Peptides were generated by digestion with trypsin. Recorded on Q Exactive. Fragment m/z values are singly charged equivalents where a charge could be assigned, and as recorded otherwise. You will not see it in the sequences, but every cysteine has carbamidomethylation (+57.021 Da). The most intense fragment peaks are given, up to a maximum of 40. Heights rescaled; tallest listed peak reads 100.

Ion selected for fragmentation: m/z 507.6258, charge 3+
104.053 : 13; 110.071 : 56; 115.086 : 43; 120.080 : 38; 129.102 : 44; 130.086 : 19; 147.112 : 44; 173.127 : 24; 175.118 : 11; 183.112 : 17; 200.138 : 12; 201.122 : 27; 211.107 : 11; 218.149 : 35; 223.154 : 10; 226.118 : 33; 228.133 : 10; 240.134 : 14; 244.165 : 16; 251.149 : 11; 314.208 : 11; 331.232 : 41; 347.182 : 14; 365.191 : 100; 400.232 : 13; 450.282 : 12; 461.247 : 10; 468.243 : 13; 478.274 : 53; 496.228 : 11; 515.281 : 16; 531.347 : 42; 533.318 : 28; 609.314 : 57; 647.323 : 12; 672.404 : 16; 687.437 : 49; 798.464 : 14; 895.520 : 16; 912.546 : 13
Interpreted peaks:
y1 +K	147.112
y2 +A	218.149
y3 +L	331.232
y5 +TV	531.347
y7 +GV	687.437
y9 +PQ	912.546
b2 +LN	228.133
b3 +H	365.191
b4 +I	478.274
b5 +M	609.314
y1-H2O	129.102
y1-NH3	130.086
y2-NH3	201.122
y3-NH3	314.208
y8-NH3	798.464
y9-NH3	895.520
b2-NH3	211.107
b3-H2O	347.182
b4-NH3	461.247
a2	200.138
a4	450.282
internal HI-CO	223.154
internal PQ	226.118
internal HI	251.149
internal NHIM	496.228
immonium M	104.053
immonium H	110.071
Sequence: LNHIMPQGVTVLAK
How sure: 99%
Modified residues: none; Elemental formula: C68H117N19O18S; Calculated mass: 1519.8545 Da; Intensity explained: 75%; Backbone bonds with an ion: 9 of 13; Order not fixed by the main ion series: L1-N2, P6-Q7, G8-V9, T10-V11